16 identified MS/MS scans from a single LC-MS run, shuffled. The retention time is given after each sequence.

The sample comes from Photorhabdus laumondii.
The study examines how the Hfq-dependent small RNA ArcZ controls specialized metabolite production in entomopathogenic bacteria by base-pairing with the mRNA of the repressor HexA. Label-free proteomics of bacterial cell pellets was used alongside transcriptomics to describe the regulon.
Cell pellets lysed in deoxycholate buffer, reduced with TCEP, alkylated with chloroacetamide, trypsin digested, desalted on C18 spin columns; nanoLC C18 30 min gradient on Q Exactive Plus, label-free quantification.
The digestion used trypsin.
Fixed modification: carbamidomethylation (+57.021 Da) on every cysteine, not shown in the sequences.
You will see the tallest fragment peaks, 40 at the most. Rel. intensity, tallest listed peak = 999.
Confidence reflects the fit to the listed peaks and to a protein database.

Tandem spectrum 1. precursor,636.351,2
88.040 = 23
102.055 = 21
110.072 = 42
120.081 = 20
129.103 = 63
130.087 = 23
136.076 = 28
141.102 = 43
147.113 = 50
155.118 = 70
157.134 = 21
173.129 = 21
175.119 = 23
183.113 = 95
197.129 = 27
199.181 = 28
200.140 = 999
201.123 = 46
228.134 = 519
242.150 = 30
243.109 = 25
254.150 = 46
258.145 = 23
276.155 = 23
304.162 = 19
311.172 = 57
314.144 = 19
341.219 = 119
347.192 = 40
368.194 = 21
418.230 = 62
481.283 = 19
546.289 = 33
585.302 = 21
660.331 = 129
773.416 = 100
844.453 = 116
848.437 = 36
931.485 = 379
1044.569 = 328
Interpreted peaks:
147.11	y1
276.16	y2
347.19	y3
418.23	y4
546.29	y5
660.33	y6
773.42	y7
844.45	y8
931.49	y9
1044.57	y10
228.13	b2
341.22	b3
129.10	y1-H2O
130.09	y1-NH3
258.15	y2-H2O
200.14	a2
173.13	internal-IS-CO
183.11	internal-IS-H2O
201.12	internal-IS
243.11	internal-NQ
314.14	internal-NQA
102.06	Imm-E
Sequence: NIISAINQAAEK
P(correct): 0.99
Recorded at 40.5 min

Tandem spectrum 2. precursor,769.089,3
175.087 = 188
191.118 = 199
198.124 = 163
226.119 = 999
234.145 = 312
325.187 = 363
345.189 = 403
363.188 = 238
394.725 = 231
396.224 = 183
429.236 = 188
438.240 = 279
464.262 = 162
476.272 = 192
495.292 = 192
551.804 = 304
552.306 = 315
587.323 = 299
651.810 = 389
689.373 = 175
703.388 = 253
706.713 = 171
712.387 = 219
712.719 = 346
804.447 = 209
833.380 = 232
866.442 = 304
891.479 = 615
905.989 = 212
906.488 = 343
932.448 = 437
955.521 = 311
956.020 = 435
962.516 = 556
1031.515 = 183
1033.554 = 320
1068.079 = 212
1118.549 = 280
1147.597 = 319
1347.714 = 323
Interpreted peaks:
234.15	y2
363.19	y3
476.27	y4
804.45	y7
891.48	y8
962.52	y9
1033.55	y10
1147.60	y11
1347.71	y13
905.99	y18++
955.52	y19++
1068.08	y21++
712.39	y21+++
396.22	b4
495.29	b5
906.49	b19-H2O++
198.12	internal-PQ-CO
226.12	internal-PQ
325.19	internal-PQV
712.72	y21+++ isotope
956.02	y19++ isotope
Sequence: GLPQVAVGHVSLNAASTNLIESK
P(correct): 0.99
Recorded at 51.2 min

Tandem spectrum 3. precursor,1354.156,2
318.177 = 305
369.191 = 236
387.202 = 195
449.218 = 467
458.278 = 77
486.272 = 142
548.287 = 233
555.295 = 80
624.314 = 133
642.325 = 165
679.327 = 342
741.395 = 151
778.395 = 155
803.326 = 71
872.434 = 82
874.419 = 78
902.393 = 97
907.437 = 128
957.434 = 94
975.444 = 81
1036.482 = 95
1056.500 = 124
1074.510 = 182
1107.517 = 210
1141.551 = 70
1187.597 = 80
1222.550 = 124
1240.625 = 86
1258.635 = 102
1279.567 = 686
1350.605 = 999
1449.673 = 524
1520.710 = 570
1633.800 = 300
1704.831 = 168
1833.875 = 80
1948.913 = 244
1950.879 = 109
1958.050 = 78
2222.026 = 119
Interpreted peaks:
318.18	y4
449.22	y5
548.29	y6
679.33	y7
778.40	y8
907.44	y9
1036.48	y10
1107.52	y11
1222.55	y12
1279.57	y13
1350.61	y14
1449.67	y15
1520.71	y16
1633.80	y17
1704.83	y18
1833.88	y19
1948.91	y20
2222.03	y23
387.20	b3
486.27	b4
1074.51	b10
1187.60	b11
1258.64	b12
369.19	b3-H2O
555.30	b5-H2O
642.33	b6-H2O
741.40	b7-H2O
1056.50	b10-H2O
1240.63	b12-H2O
458.28	a4
Sequence: VTWVSSVDEALAVAGDAEEVMVMGGGK
P(correct): 0.99
Recorded at 84.0 min

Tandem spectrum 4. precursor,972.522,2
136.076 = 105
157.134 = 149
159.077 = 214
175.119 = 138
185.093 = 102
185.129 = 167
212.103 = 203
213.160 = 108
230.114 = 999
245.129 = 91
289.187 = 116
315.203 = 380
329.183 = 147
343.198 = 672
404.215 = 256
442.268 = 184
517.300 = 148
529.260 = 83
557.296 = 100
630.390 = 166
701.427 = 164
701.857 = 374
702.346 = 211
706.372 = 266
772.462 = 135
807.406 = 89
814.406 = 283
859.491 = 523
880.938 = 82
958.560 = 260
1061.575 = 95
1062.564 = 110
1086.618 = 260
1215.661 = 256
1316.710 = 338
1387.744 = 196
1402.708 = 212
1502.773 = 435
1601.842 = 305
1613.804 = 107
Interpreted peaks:
289.19	y3
404.22	y4
517.30	y5
630.39	y6
701.43	y7
772.46	y8
859.49	y9
958.56	y10
1086.62	y11
1215.66	y12
1316.71	y13
1387.74	y14
1502.77	y15
1601.84	y16
159.08	b2
230.11	b3
343.20	b4
442.27	b5
557.30	b6
212.10	b3-H2O
315.20	a4
157.13	internal-AI-CO
185.13	internal-AI
213.16	internal-IV
329.18	internal-VSAA
Sequence: SAAIVDATEQVSAALIDAAK
P(correct): 0.99
Recorded at 72.3 min

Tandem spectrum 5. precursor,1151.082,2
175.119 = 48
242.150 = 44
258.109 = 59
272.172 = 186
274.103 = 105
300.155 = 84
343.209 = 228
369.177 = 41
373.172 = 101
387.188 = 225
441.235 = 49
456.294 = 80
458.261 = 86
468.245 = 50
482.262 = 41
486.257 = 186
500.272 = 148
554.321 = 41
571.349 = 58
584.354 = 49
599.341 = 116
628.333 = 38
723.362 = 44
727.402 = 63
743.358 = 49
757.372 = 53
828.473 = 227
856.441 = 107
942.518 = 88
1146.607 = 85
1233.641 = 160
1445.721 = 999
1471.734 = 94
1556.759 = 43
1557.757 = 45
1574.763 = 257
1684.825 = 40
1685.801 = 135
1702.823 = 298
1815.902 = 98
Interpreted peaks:
175.12	y1
272.17	y2
343.21	y3
456.29	y4
584.35	y5
828.47	y7
942.52	y8
1146.61	y10
1233.64	y11
1445.72	y13
723.36	y13++
1574.76	y14
1702.82	y15
1815.90	y16
373.17	b4
486.26	b5
599.34	b6
727.40	b7
856.44	b8
1556.76	y14-H2O
1684.83	y15-H2O
1685.80	y15-NH3
468.25	b5-H2O
458.26	a5
571.35	a6
242.15	internal-IQ
258.11	internal-QE
274.10	internal-SGE
300.16	internal-GEL
387.19	internal-SGEL
1557.76	y14-H2O isotope
Sequence: VSGELIQEPDSGFNPFQIAPR
P(correct): 0.99
Recorded at 64.5 min

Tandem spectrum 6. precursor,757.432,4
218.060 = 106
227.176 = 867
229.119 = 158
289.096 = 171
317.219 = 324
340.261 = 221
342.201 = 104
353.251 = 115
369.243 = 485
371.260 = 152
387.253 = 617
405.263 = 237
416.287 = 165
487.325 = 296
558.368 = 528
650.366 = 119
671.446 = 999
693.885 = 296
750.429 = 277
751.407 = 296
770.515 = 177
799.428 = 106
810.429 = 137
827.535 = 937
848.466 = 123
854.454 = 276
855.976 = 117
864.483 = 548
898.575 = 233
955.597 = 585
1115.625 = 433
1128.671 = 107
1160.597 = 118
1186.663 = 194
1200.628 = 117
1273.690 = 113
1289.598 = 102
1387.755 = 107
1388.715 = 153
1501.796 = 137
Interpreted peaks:
317.22	y3
416.29	y4
487.33	y5
558.37	y6
671.45	y7
770.52	y8
827.54	y9
898.58	y10
955.60	y11
1115.63	y12
1186.66	y13
227.18	b2
340.26	b3
1128.67	b10
693.89	b13++
750.43	b14++
864.48	b16++
855.98	b16-NH3++
218.06	internal-CG
229.12	internal-LD
289.10	internal-ACG
342.20	internal-LLD
Sequence: LLLSTFDKPLSGNLLDIACGAGVLAAVLGK
P(correct): 0.99
Recorded at 86.0 min

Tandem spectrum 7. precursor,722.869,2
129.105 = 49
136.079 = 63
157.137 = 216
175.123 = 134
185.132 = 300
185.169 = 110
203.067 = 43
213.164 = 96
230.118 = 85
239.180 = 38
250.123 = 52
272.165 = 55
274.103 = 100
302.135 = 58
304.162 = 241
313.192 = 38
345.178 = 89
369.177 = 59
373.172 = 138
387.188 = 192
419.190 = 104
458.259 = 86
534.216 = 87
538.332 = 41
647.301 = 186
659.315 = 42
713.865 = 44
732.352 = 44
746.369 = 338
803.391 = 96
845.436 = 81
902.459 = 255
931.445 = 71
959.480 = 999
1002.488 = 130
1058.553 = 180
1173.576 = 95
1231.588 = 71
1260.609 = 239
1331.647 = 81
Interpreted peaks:
304.16	y2
419.19	y3
534.22	y4
647.30	y5
746.37	y6
845.44	y7
902.46	y8
959.48	y9
1058.55	y10
1173.58	y11
1260.61	y12
1331.65	y13
387.19	b4
369.18	b4-H2O
713.87	precursor-H2O++
185.17	internal-VL-CO
203.07	internal-SD
213.16	internal-VL
274.10	internal-ASD
302.14	internal-SDV
313.19	internal-VGGV
373.17	internal-ASDV
Sequence: IASDVGGVVLDDER
P(correct): 0.99
Recorded at 35.1 min

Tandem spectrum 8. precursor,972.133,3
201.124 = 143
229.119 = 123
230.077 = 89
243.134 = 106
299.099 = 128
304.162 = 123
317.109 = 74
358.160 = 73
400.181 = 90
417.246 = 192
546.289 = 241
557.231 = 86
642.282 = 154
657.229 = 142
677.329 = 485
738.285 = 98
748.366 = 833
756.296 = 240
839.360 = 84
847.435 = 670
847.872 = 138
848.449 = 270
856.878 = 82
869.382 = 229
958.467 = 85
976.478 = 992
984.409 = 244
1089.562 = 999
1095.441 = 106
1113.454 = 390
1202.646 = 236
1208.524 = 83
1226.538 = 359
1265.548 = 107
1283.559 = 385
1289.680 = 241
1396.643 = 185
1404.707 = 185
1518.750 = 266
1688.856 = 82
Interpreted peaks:
304.16	y2
417.25	y3
546.29	y4
677.33	y5
748.37	y6
847.44	y7
976.48	y8
1089.56	y9
1202.65	y10
1289.68	y11
1404.71	y12
1518.75	y13
1688.86	y15
657.23	b5
756.30	b6
869.38	b7
984.41	b8
1113.45	b9
557.23	b9++
1226.54	b10
1283.56	b11
642.28	b11++
1396.64	b12
856.88	b15++
958.47	y8-H2O
738.29	b6-H2O
1095.44	b9-H2O
1208.52	b10-H2O
1265.55	b11-H2O
847.87	b15-H2O++
201.12	internal-SL
229.12	internal-EV
230.08	internal-ND
243.13	internal-EL
299.10	internal-NDS-H2O
317.11	internal-NDS
358.16	internal-LDE
400.18	internal-GLND
848.45	y7 isotope
Sequence: ETCHEVLDELGLNDSLLEVAMELER
P(correct): 0.99
Recorded at 79.1 min

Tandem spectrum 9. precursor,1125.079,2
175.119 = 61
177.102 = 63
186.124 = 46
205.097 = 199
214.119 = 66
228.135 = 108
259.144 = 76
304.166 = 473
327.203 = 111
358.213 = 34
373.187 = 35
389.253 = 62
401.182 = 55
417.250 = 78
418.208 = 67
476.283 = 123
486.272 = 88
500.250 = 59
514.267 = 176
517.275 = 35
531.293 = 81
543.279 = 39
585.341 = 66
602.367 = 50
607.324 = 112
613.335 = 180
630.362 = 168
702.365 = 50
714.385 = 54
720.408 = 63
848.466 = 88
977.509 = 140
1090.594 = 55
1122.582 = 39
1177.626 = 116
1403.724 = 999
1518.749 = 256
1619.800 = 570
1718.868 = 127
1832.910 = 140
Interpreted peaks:
175.12	y1
389.25	y3
476.28	y4
607.32	y5
720.41	y6
848.47	y7
977.51	y8
1090.59	y9
1177.63	y10
1403.72	y12
702.37	y12++
1518.75	y13
1619.80	y14
1718.87	y15
1832.91	y16
205.10	b2
304.17	b3
417.25	b4
531.29	b5
630.36	b6
514.27	b5-NH3
613.34	b6-NH3
714.39	b7-NH3
177.10	a2
602.37	a6
186.12	internal-NV-CO
214.12	internal-NV
228.14	internal-LN
327.20	internal-VLN
373.19	internal-QLM
Sequence: GFVLNVTDPESIEQLMSTIR
P(correct): 0.99
Recorded at 79.1 min

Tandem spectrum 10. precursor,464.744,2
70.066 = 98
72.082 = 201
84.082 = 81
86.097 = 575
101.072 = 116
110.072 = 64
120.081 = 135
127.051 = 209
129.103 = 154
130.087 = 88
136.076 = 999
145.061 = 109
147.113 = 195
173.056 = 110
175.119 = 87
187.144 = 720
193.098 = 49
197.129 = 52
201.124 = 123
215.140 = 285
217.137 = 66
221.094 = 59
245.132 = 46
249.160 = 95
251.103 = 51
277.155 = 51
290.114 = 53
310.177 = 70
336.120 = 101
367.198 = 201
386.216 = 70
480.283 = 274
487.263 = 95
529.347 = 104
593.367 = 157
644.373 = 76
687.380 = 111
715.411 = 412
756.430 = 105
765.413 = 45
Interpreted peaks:
147.11	y1
310.18	y2
367.20	y3
480.28	y4
593.37	y5
756.43	y6
173.06	b2
336.12	b3
129.10	y1-H2O
130.09	y1-NH3
145.06	a2
193.10	internal-GY-CO
221.09	internal-GY
249.16	internal-YL-CO
277.16	internal-YL
84.08	Imm-K-NH3
86.10	Imm-L/I
136.08	Imm-Y
Sequence: GDYLLGYK
P(correct): 0.99
Recorded at 33.5 min

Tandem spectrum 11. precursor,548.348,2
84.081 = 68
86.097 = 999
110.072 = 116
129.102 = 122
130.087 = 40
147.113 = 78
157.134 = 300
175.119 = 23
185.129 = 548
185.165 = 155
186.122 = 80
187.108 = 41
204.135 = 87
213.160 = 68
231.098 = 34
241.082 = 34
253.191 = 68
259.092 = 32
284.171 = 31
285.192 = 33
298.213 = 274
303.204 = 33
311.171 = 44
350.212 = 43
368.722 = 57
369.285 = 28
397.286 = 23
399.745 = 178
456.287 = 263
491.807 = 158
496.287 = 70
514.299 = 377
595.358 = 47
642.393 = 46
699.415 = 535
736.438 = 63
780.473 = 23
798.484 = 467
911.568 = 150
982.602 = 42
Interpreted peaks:
147.11	y1
204.14	y2
303.20	y3
514.30	y5
642.39	y6
699.42	y7
350.21	y7++
798.48	y8
399.75	y8++
911.57	y9
456.29	y9++
982.60	y10
491.81	y10++
185.13	b2
298.21	b3
129.10	y1-H2O
130.09	y1-NH3
186.12	y2-H2O
187.11	y2-NH3
285.19	y3-H2O
157.13	a2
185.17	internal-IV-CO
213.16	internal-IV
311.17	internal-PNV
84.08	Imm-K-NH3
86.10	Imm-L/I
Sequence: LAIVGKPNVGK
P(correct): 0.99
Recorded at 21.8 min

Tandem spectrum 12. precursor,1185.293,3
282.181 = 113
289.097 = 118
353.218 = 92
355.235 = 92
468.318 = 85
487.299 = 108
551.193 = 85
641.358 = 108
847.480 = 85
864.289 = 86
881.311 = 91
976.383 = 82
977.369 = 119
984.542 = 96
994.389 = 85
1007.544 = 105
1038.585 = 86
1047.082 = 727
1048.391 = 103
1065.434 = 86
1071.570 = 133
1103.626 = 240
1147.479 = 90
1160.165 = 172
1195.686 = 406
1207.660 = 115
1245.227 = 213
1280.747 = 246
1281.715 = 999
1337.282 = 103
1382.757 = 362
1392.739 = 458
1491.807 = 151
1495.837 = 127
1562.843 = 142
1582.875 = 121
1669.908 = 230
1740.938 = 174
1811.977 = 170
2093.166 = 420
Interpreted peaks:
487.30	y5
847.48	y8
984.54	y9
1071.57	y10
1281.72	y12
641.36	y12++
1382.76	y13
1495.84	y14
1582.88	y15
1669.91	y16
1740.94	y17
1811.98	y18
2093.17	y21
1047.08	y21++
1103.63	y22++
1160.17	y23++
1195.69	y24++
1245.23	y25++
1280.75	y26++
1337.28	y27++
289.10	b3
551.19	b5
881.31	b8
994.39	b9
1065.43	b10
864.29	b8-NH3
976.38	b9-H2O
977.37	b9-NH3
1147.48	b11-NH3
282.18	internal-PLA
353.22	internal-PLAA
355.24	internal-LAVA
Sequence: ACGFDDNTLAVALLPLAAASSLTPISHFNVGAIAR
P(correct): 0.99
Probably mixed in: LSEGEEYAVGQSISVEIFADVK [z=2] - y9 1007.54, y11 1207.66, y13 1392.74, y14 1491.81, y15 1562.84
Recorded at 85.3 min

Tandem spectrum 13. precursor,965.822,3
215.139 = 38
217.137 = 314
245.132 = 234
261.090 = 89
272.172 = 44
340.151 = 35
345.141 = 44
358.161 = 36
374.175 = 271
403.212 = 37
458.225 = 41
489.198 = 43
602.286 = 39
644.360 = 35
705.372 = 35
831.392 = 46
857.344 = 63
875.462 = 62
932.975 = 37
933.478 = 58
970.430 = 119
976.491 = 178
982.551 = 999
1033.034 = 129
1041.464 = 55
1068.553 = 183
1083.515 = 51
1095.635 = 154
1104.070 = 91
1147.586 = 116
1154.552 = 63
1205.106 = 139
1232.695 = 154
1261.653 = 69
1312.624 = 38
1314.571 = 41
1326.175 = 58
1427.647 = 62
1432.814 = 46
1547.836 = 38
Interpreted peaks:
272.17	y2
403.21	y3
644.36	y6
982.55	y10
1095.64	y11
1232.70	y12
1432.81	y14
1547.84	y15
875.46	y17++
932.98	y18++
976.49	y19++
1033.03	y20++
1068.55	y21++
1104.07	y22++
1147.59	y23++
1205.11	y24++
1261.65	y25++
1326.18	y26++
245.13	b2
374.18	b3
602.29	b5
831.39	b8
217.14	a2
261.09	internal-ME
340.15	internal-ELD-H2O
345.14	internal-DSAA
358.16	internal-ELD
489.20	internal-MELD
933.48	y18++ isotope
Sequence: LMELDSAAISDAMDSLHIPAGLAGIMPR
P(correct): 0.99
Recorded at 79.5 min

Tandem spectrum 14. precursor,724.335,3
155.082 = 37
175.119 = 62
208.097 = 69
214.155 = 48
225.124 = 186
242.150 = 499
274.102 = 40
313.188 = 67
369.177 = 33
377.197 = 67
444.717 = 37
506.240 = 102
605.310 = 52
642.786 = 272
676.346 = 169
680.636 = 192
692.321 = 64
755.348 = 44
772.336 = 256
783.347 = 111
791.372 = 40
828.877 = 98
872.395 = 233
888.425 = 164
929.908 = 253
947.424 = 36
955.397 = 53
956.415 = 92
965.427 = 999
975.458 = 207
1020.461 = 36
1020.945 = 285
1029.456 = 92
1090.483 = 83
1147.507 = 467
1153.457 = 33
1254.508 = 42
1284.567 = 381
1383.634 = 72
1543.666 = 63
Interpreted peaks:
175.12	y1
377.20	y3
506.24	y4
605.31	y5
676.35	y6
791.37	y7
888.43	y8
444.72	y8++
975.46	y9
1090.48	y10
1147.51	y11
1284.57	y12
642.79	y12++
1383.63	y13
692.32	y13++
1543.67	y14
772.34	y14++
828.88	y15++
872.40	y16++
929.91	y17++
965.43	y18++
1029.46	y19++
242.15	b2
313.19	b3
956.42	y18-H2O++
1020.95	y19-NH3++
225.12	b2-NH3
214.16	a2
274.10	internal-ADS
Sequence: IQADSICVHGDSPDAVEMAR
P(correct): 0.99
Recorded at 32.3 min

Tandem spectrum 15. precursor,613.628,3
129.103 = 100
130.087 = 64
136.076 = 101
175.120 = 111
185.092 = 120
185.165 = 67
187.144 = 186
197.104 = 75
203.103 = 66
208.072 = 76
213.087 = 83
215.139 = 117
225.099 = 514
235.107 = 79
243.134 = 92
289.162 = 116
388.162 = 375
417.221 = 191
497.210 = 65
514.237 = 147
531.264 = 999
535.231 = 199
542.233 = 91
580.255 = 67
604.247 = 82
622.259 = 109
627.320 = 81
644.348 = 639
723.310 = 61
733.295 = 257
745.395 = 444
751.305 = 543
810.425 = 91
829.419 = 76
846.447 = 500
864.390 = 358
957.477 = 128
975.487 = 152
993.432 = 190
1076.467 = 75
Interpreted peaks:
175.12	y1
289.16	y2
417.22	y3
531.26	y4
644.35	y5
745.40	y6
846.45	y7
975.49	y8
225.10	b2
388.16	b3
535.23	b4
622.26	b5
751.31	b6
864.39	b7
993.43	b8
514.24	y4-NH3
627.32	y5-NH3
829.42	y7-NH3
957.48	y8-H2O
604.25	b5-H2O
733.30	b6-H2O
1076.47	b9-H2O
197.10	a2
723.31	a6
185.09	internal-TT-H2O
187.14	internal-TL-CO
203.10	internal-TT
215.14	internal-TL
235.11	internal-FS
243.13	internal-EL
136.08	Imm-Y
Sequence: SHYFSELETTLNQNR
P(correct): 0.99
Recorded at 40.8 min

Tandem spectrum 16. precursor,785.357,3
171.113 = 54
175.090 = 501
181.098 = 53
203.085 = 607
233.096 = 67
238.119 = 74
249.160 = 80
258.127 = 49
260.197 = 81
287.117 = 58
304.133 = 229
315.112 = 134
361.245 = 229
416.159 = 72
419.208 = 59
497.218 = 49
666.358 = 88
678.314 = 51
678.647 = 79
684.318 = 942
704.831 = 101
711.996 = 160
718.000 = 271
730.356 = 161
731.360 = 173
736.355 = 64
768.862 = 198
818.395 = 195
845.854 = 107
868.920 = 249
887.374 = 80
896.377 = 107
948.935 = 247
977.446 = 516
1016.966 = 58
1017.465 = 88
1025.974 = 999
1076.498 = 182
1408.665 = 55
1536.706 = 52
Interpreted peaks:
260.20	y2
361.25	y3
736.36	y6
1408.67	y12
704.83	y12++
1536.71	y13
768.86	y13++
818.40	y14++
868.92	y15++
948.94	y16++
977.45	y17++
1025.97	y18++
684.32	y18+++
1076.50	y19++
718.00	y19+++
203.09	b2
304.13	b3
1016.97	y18-H2O++
175.09	a2
171.11	internal-GL
233.10	internal-MT
315.11	internal-PGC
416.16	internal-TPGC
1017.47	y18-H2O++ isotope
Sequence: AMTPGCTVQACGLRDEMDTLK
P(correct): 0.99
Recorded at 39.8 min